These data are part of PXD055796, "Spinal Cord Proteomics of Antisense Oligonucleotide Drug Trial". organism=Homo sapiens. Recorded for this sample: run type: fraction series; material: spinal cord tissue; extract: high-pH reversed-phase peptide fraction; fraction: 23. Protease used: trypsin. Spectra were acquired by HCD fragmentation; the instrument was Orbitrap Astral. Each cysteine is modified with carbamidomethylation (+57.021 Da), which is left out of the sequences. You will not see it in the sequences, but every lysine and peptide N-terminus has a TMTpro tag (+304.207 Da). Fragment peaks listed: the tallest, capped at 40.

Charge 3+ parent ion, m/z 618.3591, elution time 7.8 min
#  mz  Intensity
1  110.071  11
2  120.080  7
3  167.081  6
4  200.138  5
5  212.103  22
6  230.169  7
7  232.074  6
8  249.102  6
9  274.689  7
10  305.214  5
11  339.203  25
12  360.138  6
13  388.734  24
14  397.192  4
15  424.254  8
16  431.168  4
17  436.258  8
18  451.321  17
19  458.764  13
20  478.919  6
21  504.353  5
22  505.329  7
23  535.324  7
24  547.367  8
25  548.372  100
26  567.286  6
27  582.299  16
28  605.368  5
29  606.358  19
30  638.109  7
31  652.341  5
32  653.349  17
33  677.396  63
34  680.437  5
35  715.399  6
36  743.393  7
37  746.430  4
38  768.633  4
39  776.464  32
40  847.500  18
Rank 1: MVAAVACAQVPK (99%)
Modified residues: only the fixed ones | Chemical formula: C69[13C]14H143N17[15N]4O21S2 | Bond coverage: 8 of 11 | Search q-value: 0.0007 | Source protein: Methylcrotonoyl-CoA carboxylase beta chain, mitochondrial (MCCC2, Q9HCC0) | Position in protein: 425-436 | Organism: Homo sapiens | Order taken from the database: C7-V10
Annotation: 232.07 int. AC | 274.69 y2++ | 305.21 tag ion | 431.17 int. ACAQ | 436.26 b1+ | 451.32 y1+ | 535.32 b2+ | 548.37 y2+ | 606.36 b3+ | 677.40 b4+ | 776.46 b5+ | 847.50 b6+